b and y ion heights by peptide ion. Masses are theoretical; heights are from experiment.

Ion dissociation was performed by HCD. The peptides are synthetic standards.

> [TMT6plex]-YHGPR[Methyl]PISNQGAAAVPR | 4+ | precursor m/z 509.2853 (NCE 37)
m/z 175.119 | I 19 | id y1
m/z 186.124 | I 2 | id y3^2
m/z 257.161 | I 3 | id y5^2
m/z 265.650 | I 15 | id b2^2
m/z 272.172 | I 47 | id y2
m/z 294.161 | I 6 | id b3^2
m/z 317.850 | I 3 | id b6^3
m/z 355.545 | I 8 | id b7^3
m/z 371.240 | I 30 | id y3
m/z 384.556 | I 6 | id b8^3
m/z 385.219 | I 4 | id y8^2
m/z 393.234 | I 84 | id b1
m/z 422.570 | I 37 | id b9^3
m/z 427.745 | I 8 | id b5^2
m/z 442.241 | I 4 | id y9^2
m/z 442.277 | I 79 | id y4
m/z 465.256 | I 14 | id b10^3
m/z 476.272 | I 19 | id b6^2
m/z 484.263 | I 15 | id b11^3
m/z 513.314 | I 100 | id y5
m/z 530.292 | I 66 | id b2
m/z 532.814 | I 19 | id b7^2
m/z 576.330 | I 24 | id b8^2
m/z 584.352 | I 29 | id y6
m/z 587.314 | I 27 | id b3
m/z 588.323 | I 1 | id b15^3
m/z 633.351 | I 79 | id b9^2
m/z 641.373 | I 42 | id y7
m/z 697.381 | I 11 | id b10^2
m/z 724.410 | I 5 | id y14^2
m/z 725.891 | I 32 | id b11^2
m/z 761.410 | I 7 | id b12^2
m/z 796.928 | I 1 | id b13^2

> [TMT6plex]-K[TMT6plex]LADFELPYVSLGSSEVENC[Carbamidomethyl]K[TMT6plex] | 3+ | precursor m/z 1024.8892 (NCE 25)
m/z 376.276 | I 10 | id y1
m/z 443.792 | I 15 | id b4^2
m/z 536.306 | I 10 | id y2
m/z 581.847 | I 15 | id b6^2
m/z 619.798 | I 5 | id y9^2
m/z 638.389 | I 75 | id b7^2
m/z 650.349 | I 20 | id y3
m/z 676.340 | I 10 | id y10^2
m/z 686.916 | I 15 | id b8^2
m/z 719.856 | I 15 | id y11^2
m/z 768.447 | I 50 | id b9^2
m/z 769.390 | I 5 | id y12^2
m/z 779.392 | I 35 | id y4
m/z 817.982 | I 100 | id b10^2
m/z 861.498 | I 55 | id b11^2
m/z 878.460 | I 30 | id y5
m/z 886.576 | I 5 | id b4
m/z 899.448 | I 50 | id y14^2
m/z 918.040 | I 30 | id b12^2
m/z 946.550 | I 55 | id b13^2
m/z 955.990 | I 5 | id y15^2
m/z 990.066 | I 35 | id b14^2
m/z 1007.503 | I 20 | id y6
m/z 1033.582 | I 15 | id b15^2
m/z 1094.535 | I 30 | id y7
m/z 1098.104 | I 30 | id b16^2
m/z 1147.638 | I 35 | id b17^2
m/z 1162.687 | I 10 | id b6
m/z 1181.567 | I 30 | id y8
m/z 1212.159 | I 20 | id b18^2
m/z 1238.588 | I 80 | id y9
m/z 1269.181 | I 10 | id b19^2
m/z 1275.771 | I 45 | id b7
m/z 1349.196 | I 5 | id b20^2
m/z 1351.672 | I 15 | id y10
m/z 1438.704 | I 35 | id y11
m/z 1537.773 | I 5 | id y12
m/z 1634.956 | I 5 | id b10
m/z 1797.889 | I 10 | id y14

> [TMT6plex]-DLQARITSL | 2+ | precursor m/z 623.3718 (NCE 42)
m/z 132.102 | I 13 | id y1
m/z 219.134 | I 31 | id y2
m/z 320.182 | I 6 | id y3
m/z 345.197 | I 85 | id b1
m/z 407.243 | I 61 | id b5^2
m/z 458.281 | I 54 | id b2
m/z 463.785 | I 3 | id b6^2
m/z 514.309 | I 8 | id b7^2
m/z 557.825 | I 14 | id b8^2
m/z 586.340 | I 100 | id b3
m/z 589.367 | I 6 | id y5
m/z 657.377 | I 37 | id b4
m/z 660.404 | I 11 | id y6
m/z 788.462 | I 32 | id y7
m/z 901.547 | I 52 | id y8

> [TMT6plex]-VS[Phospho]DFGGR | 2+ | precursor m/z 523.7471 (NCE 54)
m/z 175.119 | I 61 | id y1
m/z 232.140 | I 8 | id y2
m/z 289.162 | I 14 | id y3
m/z 329.239 | I 21 | id b1
m/z 436.230 | I 100 | id y4
m/z 551.257 | I 3 | id y5
m/z 611.264 | I 2 | id b3

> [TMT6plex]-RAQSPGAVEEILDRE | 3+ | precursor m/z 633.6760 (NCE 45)
m/z 148.060 | I 8 | id y1
m/z 193.639 | I 15 | id b1^2
m/z 229.158 | I 5 | id b2^2
m/z 293.187 | I 13 | id b3^2
m/z 304.162 | I 100 | id y2
m/z 336.703 | I 15 | id b4^2
m/z 385.230 | I 13 | id b5^2
m/z 386.271 | I 22 | id b1
m/z 413.740 | I 80 | id b6^2
m/z 419.188 | I 18 | id y3
m/z 449.259 | I 76 | id b7^2
m/z 457.308 | I 26 | id b2
m/z 498.793 | I 33 | id b8^2
m/z 532.273 | I 36 | id y4
m/z 563.314 | I 60 | id b9^2
m/z 585.367 | I 11 | id b3
m/z 627.836 | I 42 | id b10^2
m/z 645.357 | I 58 | id y5
m/z 672.399 | I 9 | id b4
m/z 757.378 | I 8 | id y14^2
m/z 774.399 | I 50 | id y6
m/z 826.473 | I 21 | id b6
m/z 897.510 | I 24 | id b7
m/z 903.442 | I 30 | id y7
m/z 996.579 | I 5 | id b8
m/z 1002.510 | I 14 | id y8
m/z 1073.547 | I 5 | id y9
m/z 1125.621 | I 7 | id b9
m/z 1130.569 | I 11 | id y10
m/z 1227.622 | I 8 | id y11
m/z 1254.664 | I 4 | id b10

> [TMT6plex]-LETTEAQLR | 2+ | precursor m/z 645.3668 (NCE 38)
m/z 175.119 | I 100 | id y1
m/z 288.203 | I 12 | id y2
m/z 343.254 | I 43 | id b1
m/z 416.262 | I 4 | id y3
m/z 472.297 | I 29 | id b2
m/z 487.299 | I 43 | id y4
m/z 573.345 | I 14 | id b3
m/z 616.341 | I 5 | id y5
m/z 674.392 | I 14 | id b4
m/z 717.389 | I 7 | id y6
m/z 803.435 | I 37 | id b5
m/z 818.437 | I 17 | id y7
m/z 874.472 | I 22 | id b6
m/z 947.479 | I 21 | id y8
m/z 1002.531 | I 19 | id b7
m/z 1115.615 | I 7 | id b8

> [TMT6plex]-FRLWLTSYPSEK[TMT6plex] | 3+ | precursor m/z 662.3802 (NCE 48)
m/z 253.163 | I 3 | id y2^2
m/z 267.173 | I 42 | id b2^2
m/z 323.716 | I 9 | id b3^2
m/z 345.205 | I 11 | id y4^2
m/z 376.276 | I 90 | id y1
m/z 377.239 | I 14 | id b1
m/z 416.755 | I 24 | id b4^2
m/z 473.297 | I 13 | id b5^2
m/z 505.318 | I 40 | id y2
m/z 523.821 | I 13 | id b6^2
m/z 533.340 | I 21 | id b2
m/z 567.337 | I 14 | id b7^2
m/z 592.350 | I 100 | id y3
m/z 646.424 | I 10 | id b3
m/z 689.403 | I 86 | id y4
m/z 832.503 | I 13 | id b4
m/z 852.466 | I 6 | id y5
m/z 939.498 | I 3 | id y6
m/z 945.587 | I 3 | id b5
m/z 1040.546 | I 4 | id y7
m/z 1133.667 | I 4 | id b7

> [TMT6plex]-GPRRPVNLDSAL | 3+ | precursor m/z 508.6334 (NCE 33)
m/z 132.102 | I 70 | id y1
m/z 203.139 | I 21 | id y2
m/z 348.727 | I 7 | id b4^2
m/z 446.788 | I 2 | id b6^2
m/z 503.809 | I 7 | id b7^2
m/z 560.351 | I 5 | id b8^2
m/z 617.865 | I 100 | id b9^2
m/z 661.381 | I 98 | id b10^2
m/z 696.899 | I 93 | id b11^2

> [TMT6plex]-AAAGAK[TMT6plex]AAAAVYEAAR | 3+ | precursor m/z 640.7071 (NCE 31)
m/z 175.119 | I 89 | id y1
m/z 301.207 | I 27 | id b1
m/z 317.193 | I 56 | id y3
m/z 372.244 | I 26 | id b2
m/z 443.282 | I 14 | id b3
m/z 464.803 | I 30 | id b6^2
m/z 500.321 | I 36 | id b7^2
m/z 535.840 | I 43 | id b8^2
m/z 571.358 | I 46 | id b9^2
m/z 606.877 | I 76 | id b10^2
m/z 609.299 | I 16 | id y5
m/z 656.411 | I 100 | id b11^2
m/z 675.391 | I 13 | id y11^2
m/z 708.367 | I 12 | id y6
m/z 710.909 | I 6 | id y12^2
m/z 737.943 | I 29 | id b12^2
m/z 739.420 | I 21 | id y13^2
m/z 774.938 | I 31 | id y14^2
m/z 779.405 | I 16 | id y7
m/z 802.464 | I 79 | id b13^2
m/z 810.457 | I 41 | id y15^2
m/z 837.983 | I 27 | id b14^2
m/z 850.442 | I 20 | id y8
m/z 873.501 | I 25 | id b15^2
m/z 921.479 | I 14 | id y9
m/z 992.516 | I 13 | id y10

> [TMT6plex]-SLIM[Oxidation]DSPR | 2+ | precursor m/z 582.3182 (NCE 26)
m/z 175.119 | I 7 | id y1
m/z 272.172 | I 4 | id y2
m/z 317.202 | I 3 | id b1
m/z 359.204 | I 100 | id y3
m/z 430.286 | I 3 | id b2
m/z 474.231 | I 2 | id y4
m/z 543.370 | I 5 | id b3
m/z 690.406 | I 4 | id b4
m/z 734.350 | I 1 | id y6
m/z 805.433 | I 69 | id b5
m/z 847.434 | I 2 | id y7
m/z 892.465 | I 15 | id b6
m/z 989.518 | I 2 | id b7

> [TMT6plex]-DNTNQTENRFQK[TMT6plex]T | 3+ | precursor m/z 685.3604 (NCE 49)
m/z 120.066 | I 2 | id y1
m/z 345.197 | I 100 | id b1
m/z 459.240 | I 60 | id b2
m/z 477.323 | I 26 | id y2
m/z 511.801 | I 4 | id y6^2
m/z 560.288 | I 39 | id b3
m/z 605.382 | I 13 | id y3
m/z 674.331 | I 40 | id b4
m/z 752.450 | I 13 | id y4
m/z 802.389 | I 17 | id b5
m/z 903.437 | I 5 | id b6
m/z 1032.479 | I 3 | id b7
m/z 1146.522 | I 3 | id b8

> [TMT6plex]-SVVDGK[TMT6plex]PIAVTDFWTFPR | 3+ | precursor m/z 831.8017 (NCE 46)
m/z 175.119 | I 58 | id y1
m/z 272.172 | I 53 | id y2
m/z 317.202 | I 100 | id b1
m/z 416.271 | I 78 | id b2
m/z 419.240 | I 17 | id y3
m/z 515.339 | I 27 | id b3
m/z 520.288 | I 12 | id y4
m/z 522.826 | I 50 | id b6^2
m/z 571.353 | I 9 | id b7^2
m/z 627.895 | I 26 | id b8^2
m/z 630.366 | I 80 | id b4
m/z 663.413 | I 25 | id b9^2
m/z 687.387 | I 16 | id b5
m/z 706.367 | I 6 | id y5
m/z 712.948 | I 11 | id b10^2
m/z 763.471 | I 4 | id b11^2
m/z 820.985 | I 25 | id b12^2
m/z 853.436 | I 74 | id y6
m/z 932.520 | I 4 | id y14^2
m/z 968.462 | I 6 | id y7
m/z 1069.510 | I 6 | id y8
m/z 1168.579 | I 4 | id y9
m/z 1239.616 | I 6 | id y10
m/z 1449.753 | I 7 | id y12

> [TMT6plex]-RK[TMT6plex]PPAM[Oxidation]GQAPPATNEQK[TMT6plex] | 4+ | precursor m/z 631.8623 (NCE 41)
m/z 372.268 | I 4 | id b2^2
m/z 376.276 | I 78 | id y1
m/z 386.271 | I 5 | id b1
m/z 404.914 | I 1 | id b7^3
m/z 447.601 | I 34 | id b8^3
m/z 471.280 | I 66 | id b9^3
m/z 503.631 | I 20 | id b10^3
m/z 504.334 | I 52 | id y2
m/z 504.840 | I 3 | id b5^2
m/z 508.782 | I 1 | id y7^2
m/z 557.309 | I 5 | id y8^2
m/z 559.661 | I 2 | id b12^3
m/z 578.357 | I 3 | id b6^2
m/z 606.868 | I 9 | id b7^2
m/z 631.357 | I 4 | id b14^3
m/z 633.377 | I 29 | id y3
m/z 670.897 | I 56 | id b8^2
m/z 706.416 | I 100 | id b9^2
m/z 743.529 | I 4 | id b2
m/z 747.420 | I 19 | id y4
m/z 754.942 | I 9 | id b10^2
m/z 838.987 | I 11 | id b12^2
m/z 848.468 | I 13 | id y5
m/z 919.505 | I 5 | id y6
m/z 1016.557 | I 5 | id y7
m/z 1411.824 | I 3 | id b9